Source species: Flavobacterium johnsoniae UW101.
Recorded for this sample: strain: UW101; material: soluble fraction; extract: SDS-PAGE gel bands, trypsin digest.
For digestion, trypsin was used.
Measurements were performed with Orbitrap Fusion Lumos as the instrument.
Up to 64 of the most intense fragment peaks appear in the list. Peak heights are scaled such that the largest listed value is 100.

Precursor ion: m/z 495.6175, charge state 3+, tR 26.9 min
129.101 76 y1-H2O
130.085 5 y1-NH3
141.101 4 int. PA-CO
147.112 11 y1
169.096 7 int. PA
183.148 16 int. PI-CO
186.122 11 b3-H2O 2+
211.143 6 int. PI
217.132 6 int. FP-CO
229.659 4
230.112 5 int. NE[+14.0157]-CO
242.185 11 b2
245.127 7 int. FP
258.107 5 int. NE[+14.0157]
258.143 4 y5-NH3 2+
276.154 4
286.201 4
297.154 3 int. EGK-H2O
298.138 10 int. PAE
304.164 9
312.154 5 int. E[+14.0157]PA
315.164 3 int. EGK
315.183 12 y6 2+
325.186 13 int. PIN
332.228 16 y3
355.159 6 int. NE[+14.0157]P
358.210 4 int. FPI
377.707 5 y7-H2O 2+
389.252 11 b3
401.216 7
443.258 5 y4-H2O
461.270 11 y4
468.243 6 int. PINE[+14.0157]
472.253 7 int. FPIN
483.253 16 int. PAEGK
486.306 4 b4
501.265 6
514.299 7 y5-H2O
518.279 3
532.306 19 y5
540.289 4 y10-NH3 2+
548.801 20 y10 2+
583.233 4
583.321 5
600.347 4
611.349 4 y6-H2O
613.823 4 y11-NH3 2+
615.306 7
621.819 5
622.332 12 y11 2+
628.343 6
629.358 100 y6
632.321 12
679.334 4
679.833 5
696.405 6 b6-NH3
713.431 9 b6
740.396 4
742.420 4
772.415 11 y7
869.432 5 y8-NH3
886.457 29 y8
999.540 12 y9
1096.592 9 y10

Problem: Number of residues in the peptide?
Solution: 13 amino acid residues.

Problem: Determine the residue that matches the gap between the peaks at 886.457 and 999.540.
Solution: The gap comes to 113.083. The residue that fits is leucine or isoleucine (L/I), residue mass 113.084.

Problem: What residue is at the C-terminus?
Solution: Lysine, written K.

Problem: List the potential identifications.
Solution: IKFPINE[+14.0157]PAEGKK
Assignment confidence: 90%
Also possible: n/a

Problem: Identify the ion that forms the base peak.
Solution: The peak at m/z 629.358 comes from y6, that is, the last 6 residues (PAEGKK), charge 1+.

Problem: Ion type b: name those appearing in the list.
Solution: b2, b3, b4 and b6.